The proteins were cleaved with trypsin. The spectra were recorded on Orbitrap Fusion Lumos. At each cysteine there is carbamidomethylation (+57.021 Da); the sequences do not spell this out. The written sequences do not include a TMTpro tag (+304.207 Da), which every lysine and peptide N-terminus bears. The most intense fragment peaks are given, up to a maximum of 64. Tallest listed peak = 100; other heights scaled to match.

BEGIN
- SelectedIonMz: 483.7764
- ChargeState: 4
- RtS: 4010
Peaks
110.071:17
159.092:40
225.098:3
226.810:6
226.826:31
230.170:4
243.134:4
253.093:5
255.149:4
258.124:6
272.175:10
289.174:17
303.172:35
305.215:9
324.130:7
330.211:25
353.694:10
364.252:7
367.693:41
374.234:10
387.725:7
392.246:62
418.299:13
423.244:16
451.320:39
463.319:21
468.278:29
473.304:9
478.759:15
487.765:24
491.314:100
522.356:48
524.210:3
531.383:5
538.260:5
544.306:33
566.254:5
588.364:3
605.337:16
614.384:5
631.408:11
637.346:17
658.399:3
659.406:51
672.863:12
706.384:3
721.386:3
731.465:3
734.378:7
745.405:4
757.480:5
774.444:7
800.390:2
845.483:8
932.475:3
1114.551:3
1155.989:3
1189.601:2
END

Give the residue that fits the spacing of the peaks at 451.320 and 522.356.
Measured gap 71.036 versus residue mass 71.037: a match to alanine (A).

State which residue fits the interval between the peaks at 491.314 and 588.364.
The gap equals 97.050 and corresponds to proline (P), which has a residue mass of 97.053.

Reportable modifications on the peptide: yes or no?
No, none.

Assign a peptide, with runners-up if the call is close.
SVPAWLEADHAK, confident

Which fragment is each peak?
451.32 [y1+], 522.36 [y2+], 330.21 [y3++], 774.44 [y4+], 387.73 [y4++], 423.24 [y5++], 487.77 [y6++], 544.31 [y7++], 637.35 [y8++], 672.86 [y9++], 721.39 [y10++], 392.25 [b1+], 491.31 [b2+], 588.36 [b3+], 659.41 [b4+], 845.48 [b5+], 478.76 [y6-H2O++], 473.30 [b2-H2O+], 364.25 [a1+], 463.32 [a2+], 631.41 [a4+], 225.10 [int(DH-CO)], 243.13 [int(LE)], 253.09 [int(DH)], 258.12 [int(AW)], 324.13 [int(ADH)], 110.07 [immonium H], 159.09 [immonium W], 305.22 [cleaved tag]

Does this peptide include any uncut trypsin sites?
Missed cleavages: none.

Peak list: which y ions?
y1, y2, y3, y4, y5, y6, y7, y8, y9 and y10.

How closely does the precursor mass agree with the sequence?
From the calculated m/z, 483.7763, an error of +0.2 ppm follows.

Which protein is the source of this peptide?
Small ribosomal subunit protein uS4A (rpsD1, Q6MJ35), residues 168 to 179.